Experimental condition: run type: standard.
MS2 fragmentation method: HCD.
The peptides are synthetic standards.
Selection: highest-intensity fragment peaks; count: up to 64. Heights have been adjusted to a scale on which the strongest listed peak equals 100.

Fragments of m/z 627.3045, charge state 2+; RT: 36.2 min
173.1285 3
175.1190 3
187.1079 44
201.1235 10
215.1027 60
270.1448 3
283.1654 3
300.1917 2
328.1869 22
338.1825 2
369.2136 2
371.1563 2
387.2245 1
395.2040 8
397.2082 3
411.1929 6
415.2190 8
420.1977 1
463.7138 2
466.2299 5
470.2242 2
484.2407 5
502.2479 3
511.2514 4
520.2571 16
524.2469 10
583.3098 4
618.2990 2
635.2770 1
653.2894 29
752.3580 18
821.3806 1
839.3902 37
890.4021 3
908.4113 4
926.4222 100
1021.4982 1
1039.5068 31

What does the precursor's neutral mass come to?
That works out to 1252.594 Da: (m/z − 1.00728) × 2.

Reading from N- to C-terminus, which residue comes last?
R = arginine.

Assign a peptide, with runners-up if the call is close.
DVISSVEEGYR (secure, 99%)

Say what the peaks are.
* 175.1190 = y1
* 338.1825 = y2
* 395.2040 = y3
* 524.2469 = y4
* 653.2894 = y5
* 752.3580 = y6
* 839.3902 = y7
* 420.1977 = y7++
* 926.4222 = y8
* 463.7138 = y8++
* 1039.5068 = y9
* 520.2571 = y9++
* 215.1027 = b2
* 328.1869 = b3
* 415.2190 = b4
* 502.2479 = b5
* 635.2770 = y5-H2O
* 821.3806 = y7-H2O
* 411.1929 = y7-H2O++
* 908.4113 = y8-H2O
* 1021.4982 = y9-H2O
* 511.2514 = y9-H2O++
* 397.2082 = b4-H2O
* 484.2407 = b5-H2O
* 583.3098 = b6-H2O
* 187.1079 = a2
* 300.1917 = a3
* 387.2245 = a4
* 618.2990 = precursor-H2O++
* 173.1285 = internal IS-CO
* 201.1235 = internal IS

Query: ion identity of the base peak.
The ion observed at m/z 926.4222 is y8. It represents the last 8 residues (SSVEEGYR), charge 1+.

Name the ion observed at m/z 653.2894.
The peak at m/z 653.2894 belongs to y5, i.e. the last 5 residues (EEGYR), charge 1+.